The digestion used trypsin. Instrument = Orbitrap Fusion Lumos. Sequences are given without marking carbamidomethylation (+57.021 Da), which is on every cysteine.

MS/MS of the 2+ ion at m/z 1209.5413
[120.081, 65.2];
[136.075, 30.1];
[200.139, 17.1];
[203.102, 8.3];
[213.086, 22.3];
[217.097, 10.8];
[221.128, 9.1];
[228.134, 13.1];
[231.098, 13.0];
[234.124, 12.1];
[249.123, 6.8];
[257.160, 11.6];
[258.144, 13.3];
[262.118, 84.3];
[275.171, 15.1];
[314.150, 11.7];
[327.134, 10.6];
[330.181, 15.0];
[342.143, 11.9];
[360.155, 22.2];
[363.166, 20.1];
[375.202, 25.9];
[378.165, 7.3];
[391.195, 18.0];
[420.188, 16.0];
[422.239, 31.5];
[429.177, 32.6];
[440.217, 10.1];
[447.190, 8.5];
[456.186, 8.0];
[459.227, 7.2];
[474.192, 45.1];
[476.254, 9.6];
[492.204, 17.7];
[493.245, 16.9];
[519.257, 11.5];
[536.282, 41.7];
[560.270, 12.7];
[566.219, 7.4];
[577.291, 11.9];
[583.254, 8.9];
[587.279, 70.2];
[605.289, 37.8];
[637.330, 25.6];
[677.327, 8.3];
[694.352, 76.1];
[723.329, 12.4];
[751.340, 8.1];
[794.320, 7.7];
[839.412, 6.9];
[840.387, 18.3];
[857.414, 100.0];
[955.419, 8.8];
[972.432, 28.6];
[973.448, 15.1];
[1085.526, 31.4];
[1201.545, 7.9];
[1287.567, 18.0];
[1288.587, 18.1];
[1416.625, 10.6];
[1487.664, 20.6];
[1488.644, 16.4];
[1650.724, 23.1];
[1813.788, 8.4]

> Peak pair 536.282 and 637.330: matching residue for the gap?
Delta = 101.048; match: threonine (T) (residue mass 101.048).

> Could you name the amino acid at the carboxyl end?
Lysine (K).

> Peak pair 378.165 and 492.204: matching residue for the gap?
It works out to 114.039, which fits asparagine (N) (residue mass 114.043).

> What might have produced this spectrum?
- ETFNLYYAESDLDYGTNFQK, probability 0.99

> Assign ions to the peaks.
imm(F) = 120.081; imm(Y) = 136.075; NL-CO internal = 200.139; a2 = 203.102; b2-H2O = 213.086; TF-CO internal = 221.128; NL internal = 228.134; b2 = 231.098; FN-CO internal = 234.124; TF internal = 249.123; y2-H2O = 257.160; y2-NH3 = 258.144; FN internal = 262.118; y2 = 275.171; YY internal = 327.134; b3-H2O = 360.155; TFN internal = 363.166; FNL internal = 375.202; b3 = 378.165; NLY internal = 391.195; GTNF internal = 420.188; y3 = 422.239; LYY internal = 440.217; b4 = 492.204; y4-NH3 = 519.257; y4 = 536.282; b5-H2O = 587.279; b5 = 605.289; y5 = 637.330; y6-NH3 = 677.327; y6 = 694.352; y7-NH3 = 840.387; y7 = 857.414; y8-NH3 = 955.419; y8 = 972.432; y9 = 1085.526; y12 = 1416.625; y13 = 1487.664; y14 = 1650.724; y15 = 1813.788

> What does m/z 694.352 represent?
The ion at m/z 694.352 is y6, corresponding to the last 6 residues (GTNFQK), charge 1+.